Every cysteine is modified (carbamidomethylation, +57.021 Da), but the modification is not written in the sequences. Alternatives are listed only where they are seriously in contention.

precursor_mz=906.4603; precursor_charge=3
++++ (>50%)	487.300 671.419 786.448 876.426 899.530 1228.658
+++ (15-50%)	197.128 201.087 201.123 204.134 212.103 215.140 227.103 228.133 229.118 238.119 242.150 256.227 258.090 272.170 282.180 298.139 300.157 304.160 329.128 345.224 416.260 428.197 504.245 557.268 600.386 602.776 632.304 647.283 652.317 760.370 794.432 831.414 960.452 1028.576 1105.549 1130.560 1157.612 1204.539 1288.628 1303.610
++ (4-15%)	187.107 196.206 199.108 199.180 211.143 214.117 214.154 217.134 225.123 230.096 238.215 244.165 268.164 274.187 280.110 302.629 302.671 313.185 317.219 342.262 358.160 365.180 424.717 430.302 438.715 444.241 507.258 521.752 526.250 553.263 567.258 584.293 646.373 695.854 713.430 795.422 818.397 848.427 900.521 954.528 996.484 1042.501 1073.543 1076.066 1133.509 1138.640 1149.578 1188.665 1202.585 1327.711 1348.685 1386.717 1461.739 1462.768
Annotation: 187.107 (b2), 214.117 (internal AAA), 242.150 (internal AVA), 274.187 (y2), 300.157 (internal VAE), 313.185 (internal AAAV), 329.128 (internal PCA), 345.224 (y3), 358.160 (internal ELD), 416.260 (y4), 428.197 (internal PCAV), 487.300 (y5), 504.245 (internal PPPPD), 600.386 (y6), 632.304 (internal PPPPDQ), 671.419 (y7), 786.448 (y8), 818.397 (b8), 899.530 (y9), 1028.576 (y10), 1157.612 (y11), 1228.658 (y12), 1327.711 (y13)
ID: SVPPPPDQPFPCAVAEELDALAAAVR
Probability: 0.99
Mods: only the fixed ones | Error: +2.2 ppm | Backbone bonds with an ion: 14 of 25 | Organism: Echinococcus multilocularis | Observed mass: 2716.359 Da | Residues the ladder does not order: S1-V2, P3-Q8, P9-A13, V25-R26

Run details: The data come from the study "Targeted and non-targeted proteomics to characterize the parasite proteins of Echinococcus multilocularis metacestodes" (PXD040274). The biological source of the sample is Echinococcus multilocularis. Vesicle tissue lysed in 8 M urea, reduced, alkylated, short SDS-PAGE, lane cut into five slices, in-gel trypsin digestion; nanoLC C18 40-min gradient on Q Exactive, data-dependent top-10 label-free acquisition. Sample details: material: metacestode vesicle tissue; method: nanoLC C18, Q Exactive, data-dependent label-free. Digestion of the proteins employed trypsin. Fragmentation used: HCD.